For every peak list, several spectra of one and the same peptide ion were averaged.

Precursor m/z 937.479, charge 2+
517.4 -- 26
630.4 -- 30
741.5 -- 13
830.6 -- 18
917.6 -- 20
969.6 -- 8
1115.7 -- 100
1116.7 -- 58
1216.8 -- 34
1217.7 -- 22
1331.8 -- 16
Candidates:
  EKPSTDTPTSSLLQNQK, highly likely
Modified residues: none; Molecular formula: C78H132N22O31; Monoisotopic mass: 1872.9429 Da; Explained intensity: 98%; Order not shown by the fragments: E1-T5, P8-T9, S11-L12, Q14-K17
Explained peaks: y4 (517.4), y5 (630.4), b7-18 (741.5), y7 (830.6), y8 (917.6), y10 (1115.7), y10 iso1 (1116.7), y11 (1216.8), y11 iso1 (1217.7), y12 (1331.8)

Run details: Species sampled: Zea mays. Peptide fragmentation: HCD. Low-resolution MS/MS; allow 0.5 m/z on fragment masses.